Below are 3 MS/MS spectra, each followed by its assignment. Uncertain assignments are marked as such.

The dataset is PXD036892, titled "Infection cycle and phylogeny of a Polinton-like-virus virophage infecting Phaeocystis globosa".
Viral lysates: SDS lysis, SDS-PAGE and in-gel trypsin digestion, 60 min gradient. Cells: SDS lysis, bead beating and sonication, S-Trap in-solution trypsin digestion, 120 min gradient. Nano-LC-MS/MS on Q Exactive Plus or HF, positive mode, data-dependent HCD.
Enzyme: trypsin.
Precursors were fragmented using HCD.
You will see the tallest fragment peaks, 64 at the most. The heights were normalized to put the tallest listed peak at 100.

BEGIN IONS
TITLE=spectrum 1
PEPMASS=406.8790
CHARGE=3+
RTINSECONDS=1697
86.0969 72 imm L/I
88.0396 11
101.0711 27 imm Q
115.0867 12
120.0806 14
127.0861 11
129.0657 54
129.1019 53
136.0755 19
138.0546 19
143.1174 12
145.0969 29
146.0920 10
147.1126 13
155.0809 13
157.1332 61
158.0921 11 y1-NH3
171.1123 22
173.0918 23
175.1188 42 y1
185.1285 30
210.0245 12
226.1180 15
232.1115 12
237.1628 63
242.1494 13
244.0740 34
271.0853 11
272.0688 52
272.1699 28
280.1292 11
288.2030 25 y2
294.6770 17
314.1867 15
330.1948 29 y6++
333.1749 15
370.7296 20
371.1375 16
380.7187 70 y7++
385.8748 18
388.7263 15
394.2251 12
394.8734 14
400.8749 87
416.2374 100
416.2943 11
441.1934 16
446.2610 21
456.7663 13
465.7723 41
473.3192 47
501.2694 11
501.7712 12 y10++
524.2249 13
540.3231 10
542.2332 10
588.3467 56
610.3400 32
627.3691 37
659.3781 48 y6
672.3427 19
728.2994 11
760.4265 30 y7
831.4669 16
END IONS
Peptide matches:
1) SGAGGQTGQSVLR picked at isotope +1 - 0.65

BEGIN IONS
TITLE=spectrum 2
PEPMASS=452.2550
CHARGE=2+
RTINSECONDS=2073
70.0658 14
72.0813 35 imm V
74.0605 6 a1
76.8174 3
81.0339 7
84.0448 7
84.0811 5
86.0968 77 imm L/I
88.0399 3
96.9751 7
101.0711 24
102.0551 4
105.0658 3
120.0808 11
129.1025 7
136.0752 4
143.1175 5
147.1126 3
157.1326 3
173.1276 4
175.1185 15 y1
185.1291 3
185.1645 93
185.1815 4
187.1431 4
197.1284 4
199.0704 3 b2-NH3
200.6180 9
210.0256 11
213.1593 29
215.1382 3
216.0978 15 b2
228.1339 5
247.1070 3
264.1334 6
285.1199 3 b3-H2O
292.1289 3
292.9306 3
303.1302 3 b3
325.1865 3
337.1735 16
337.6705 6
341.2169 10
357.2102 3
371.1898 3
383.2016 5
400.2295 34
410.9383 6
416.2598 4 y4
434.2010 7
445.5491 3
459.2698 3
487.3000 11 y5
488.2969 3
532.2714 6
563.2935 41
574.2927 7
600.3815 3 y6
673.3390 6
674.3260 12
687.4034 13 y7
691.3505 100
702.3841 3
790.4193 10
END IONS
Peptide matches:
1) TNSIAAVAR picked at isotope +1 - 0.70

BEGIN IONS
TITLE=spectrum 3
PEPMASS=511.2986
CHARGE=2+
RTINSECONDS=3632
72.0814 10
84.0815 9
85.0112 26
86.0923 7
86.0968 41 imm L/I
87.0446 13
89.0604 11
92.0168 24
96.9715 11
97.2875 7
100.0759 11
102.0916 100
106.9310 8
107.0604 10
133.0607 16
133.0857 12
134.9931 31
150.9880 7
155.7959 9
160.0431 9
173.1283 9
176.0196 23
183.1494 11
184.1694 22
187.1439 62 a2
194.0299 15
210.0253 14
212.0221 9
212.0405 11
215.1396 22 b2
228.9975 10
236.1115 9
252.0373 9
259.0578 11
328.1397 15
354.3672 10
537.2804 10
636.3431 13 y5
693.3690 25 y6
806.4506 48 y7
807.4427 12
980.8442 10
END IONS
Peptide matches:
1) TILGSFLNR picked at isotope +1 - 0.60